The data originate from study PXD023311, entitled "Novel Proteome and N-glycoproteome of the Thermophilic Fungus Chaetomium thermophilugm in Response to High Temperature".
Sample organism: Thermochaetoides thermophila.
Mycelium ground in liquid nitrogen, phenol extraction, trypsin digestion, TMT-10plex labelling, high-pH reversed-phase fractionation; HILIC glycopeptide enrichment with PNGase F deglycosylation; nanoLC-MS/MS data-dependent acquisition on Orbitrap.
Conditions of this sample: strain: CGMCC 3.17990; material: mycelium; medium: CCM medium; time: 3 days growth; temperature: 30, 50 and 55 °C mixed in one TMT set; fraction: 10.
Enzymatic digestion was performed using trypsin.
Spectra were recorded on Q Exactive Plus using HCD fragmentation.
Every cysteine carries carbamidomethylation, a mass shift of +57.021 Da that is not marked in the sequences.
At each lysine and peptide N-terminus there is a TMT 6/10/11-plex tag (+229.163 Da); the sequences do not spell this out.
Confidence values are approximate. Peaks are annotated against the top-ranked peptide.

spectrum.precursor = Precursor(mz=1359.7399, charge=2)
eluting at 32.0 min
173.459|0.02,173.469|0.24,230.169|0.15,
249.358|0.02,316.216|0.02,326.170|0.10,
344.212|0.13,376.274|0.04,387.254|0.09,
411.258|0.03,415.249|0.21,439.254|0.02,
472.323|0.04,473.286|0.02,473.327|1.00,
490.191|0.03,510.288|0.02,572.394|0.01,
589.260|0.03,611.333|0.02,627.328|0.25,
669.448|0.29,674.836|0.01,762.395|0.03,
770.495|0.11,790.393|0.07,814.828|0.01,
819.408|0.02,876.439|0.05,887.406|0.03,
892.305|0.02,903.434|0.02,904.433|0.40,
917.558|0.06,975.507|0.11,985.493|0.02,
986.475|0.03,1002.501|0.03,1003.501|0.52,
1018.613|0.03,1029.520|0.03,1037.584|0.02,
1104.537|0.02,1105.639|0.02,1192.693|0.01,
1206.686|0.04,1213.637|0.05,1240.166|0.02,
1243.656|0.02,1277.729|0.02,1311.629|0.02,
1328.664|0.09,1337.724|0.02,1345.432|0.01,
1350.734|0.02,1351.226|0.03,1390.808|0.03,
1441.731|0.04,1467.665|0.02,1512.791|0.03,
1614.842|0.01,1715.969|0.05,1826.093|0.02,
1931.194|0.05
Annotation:
m/z 473.33: y2
m/z 1003.50: b7
m/z 904.43: b6
m/z 669.45: y4
m/z 627.33: b4
m/z 415.25: b2
m/z 230.17: intact tag
m/z 344.21: b1
m/z 770.50: y5
m/z 975.51: a7
m/z 326.17: int. PID
m/z 1328.66: b10
m/z 387.25: a2
m/z 790.39: b5
m/z 917.56: y6
m/z 1715.97: y14
m/z 1213.64: b9
m/z 876.44: a6
m/z 376.27: y1
m/z 1206.69: y9
m/z 762.40: a5
m/z 1351.23: precursor-NH3²⁺
m/z 1512.79: b12
m/z 986.48: b7-NH3
m/z 589.26: int. PDYNV
m/z 1390.81: y11
m/z 1018.61: y7
m/z 887.41: b6-NH3
m/z 490.19: int. PDYN
m/z 439.25: int. PIDI
m/z 1105.64: y8
m/z 1311.63: b10-NH3
m/z 985.49: b7-H2O
m/z 510.29: int. PIDIA
m/z 1277.73: y10
m/z 1350.73: precursor-H2O²⁺
m/z 611.33: int. PIDIAT
m/z 316.22: a1
m/z 572.39: y3
Best candidate: NAPDYNVPIDIATSTFTPVPK - 99%
Modified residues: only the fixed ones
Molecular formula: C119[13C]8H198N26[15N]2O37
Theoretical neutral mass: 2717.4682 Da
Error: -1.1 ppm
Intensity explained: 85%
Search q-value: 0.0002
Taxon: Chaetomium thermophilum
Precursor neutral mass: 2717.465 Da
Stretches of unproven order: P3-D4, P8-I9